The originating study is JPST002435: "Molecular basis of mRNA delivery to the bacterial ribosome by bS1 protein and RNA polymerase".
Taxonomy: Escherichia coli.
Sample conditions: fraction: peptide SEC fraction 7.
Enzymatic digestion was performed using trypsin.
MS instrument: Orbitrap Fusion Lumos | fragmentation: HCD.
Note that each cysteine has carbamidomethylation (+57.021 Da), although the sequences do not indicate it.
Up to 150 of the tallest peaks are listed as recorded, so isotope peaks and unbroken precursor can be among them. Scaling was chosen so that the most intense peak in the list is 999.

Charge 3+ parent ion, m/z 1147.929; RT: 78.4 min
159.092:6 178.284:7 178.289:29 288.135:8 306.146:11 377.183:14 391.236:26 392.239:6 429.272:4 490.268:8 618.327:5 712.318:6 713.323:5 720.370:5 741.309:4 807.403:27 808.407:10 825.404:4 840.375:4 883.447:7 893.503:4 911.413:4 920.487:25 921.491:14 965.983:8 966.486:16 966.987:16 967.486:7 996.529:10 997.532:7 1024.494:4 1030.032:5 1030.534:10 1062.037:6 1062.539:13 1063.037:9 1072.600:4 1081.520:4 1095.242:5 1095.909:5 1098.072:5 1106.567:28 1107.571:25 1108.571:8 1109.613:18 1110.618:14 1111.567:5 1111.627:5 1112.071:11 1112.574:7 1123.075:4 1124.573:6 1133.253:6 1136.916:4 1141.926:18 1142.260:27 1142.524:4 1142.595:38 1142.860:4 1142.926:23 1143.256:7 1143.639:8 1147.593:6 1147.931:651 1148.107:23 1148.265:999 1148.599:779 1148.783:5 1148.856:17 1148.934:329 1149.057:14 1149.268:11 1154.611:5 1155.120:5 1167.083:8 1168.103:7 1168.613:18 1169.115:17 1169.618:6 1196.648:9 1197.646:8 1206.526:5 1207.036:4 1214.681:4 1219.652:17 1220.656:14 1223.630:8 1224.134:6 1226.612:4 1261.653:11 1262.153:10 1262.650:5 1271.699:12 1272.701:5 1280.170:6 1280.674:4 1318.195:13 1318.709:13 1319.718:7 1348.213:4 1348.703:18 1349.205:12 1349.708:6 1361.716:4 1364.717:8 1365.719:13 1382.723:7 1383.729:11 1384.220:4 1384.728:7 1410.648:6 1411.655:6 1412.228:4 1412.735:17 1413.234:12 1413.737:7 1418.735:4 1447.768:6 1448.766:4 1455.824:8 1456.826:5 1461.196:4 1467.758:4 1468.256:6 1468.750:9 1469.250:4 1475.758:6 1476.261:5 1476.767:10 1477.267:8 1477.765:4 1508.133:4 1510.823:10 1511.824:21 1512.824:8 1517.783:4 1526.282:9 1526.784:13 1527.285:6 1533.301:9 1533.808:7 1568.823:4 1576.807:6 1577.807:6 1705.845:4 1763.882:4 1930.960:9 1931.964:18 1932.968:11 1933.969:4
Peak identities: nothing assigned
Candidate peptides: not identified
Neutral mass: 3440.765 Da